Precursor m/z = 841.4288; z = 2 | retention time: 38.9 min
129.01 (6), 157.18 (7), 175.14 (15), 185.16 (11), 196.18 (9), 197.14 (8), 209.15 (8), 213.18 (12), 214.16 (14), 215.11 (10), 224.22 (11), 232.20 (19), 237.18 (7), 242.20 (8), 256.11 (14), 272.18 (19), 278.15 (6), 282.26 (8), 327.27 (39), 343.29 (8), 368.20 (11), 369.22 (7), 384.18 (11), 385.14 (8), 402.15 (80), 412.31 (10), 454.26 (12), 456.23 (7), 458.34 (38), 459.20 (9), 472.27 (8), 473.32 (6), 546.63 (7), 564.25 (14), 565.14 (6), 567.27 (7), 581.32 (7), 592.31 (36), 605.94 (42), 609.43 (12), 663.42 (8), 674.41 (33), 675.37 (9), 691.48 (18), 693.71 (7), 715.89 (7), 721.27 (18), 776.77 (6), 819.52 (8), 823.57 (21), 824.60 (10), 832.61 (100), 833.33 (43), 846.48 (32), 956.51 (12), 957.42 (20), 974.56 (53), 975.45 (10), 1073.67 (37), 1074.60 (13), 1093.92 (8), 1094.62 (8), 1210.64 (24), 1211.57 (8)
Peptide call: QLTEHVQGDTDLIGR (prob. 99%)
Modifications: none | Chemical formula: C70H116N22O26 | Error: -0.0 ppm | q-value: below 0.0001 | Species: Mycolicibacterium smegmatis | Order taken from the database: Q1-L2, G8-D9, T10-D11
Fragment matches: 157.18 = y1-H2O, 175.14 = y1, 214.16 = a2 or y2-H2O, 224.22 = b2-H2O, 232.20 = y2, 242.20 = b2, 327.27 = y3-H2O, 343.29 = b3, 454.26 = b4-H2O, 458.34 = y4, 459.20 = y4 iso1, 472.27 = b4, 581.32 = a5, 592.31 = b5-NH3, 605.94 = y11^2+, 609.43 = b5, 674.41 = y6, 675.37 = y6 iso1, 691.48 = b6-NH3, 819.52 = b7-NH3, 832.61 = prec-H2O^2+, 833.33 = prec-NH3^2+, 846.48 = y8, 956.51 = y9-H2O, 957.42 = y9-NH3, 974.56 = y9, 975.45 = y9 iso1, 1073.67 = y10, 1074.60 = y10 iso1, 1210.64 = y11, 1211.57 = y11 iso1

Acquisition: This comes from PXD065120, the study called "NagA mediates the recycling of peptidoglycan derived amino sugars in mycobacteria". Derived from Mycolicibacterium smegmatis. Recorded for this sample: material: whole cells; medium: Middlebrook 7H9; time: mid-exponential phase (OD600 0.8); genotype: nagA deletion mutant. Peptides were generated by digestion with trypsin. Run on Orbitrap Fusion. MS2 resolution: low (0.5 m/z tolerance).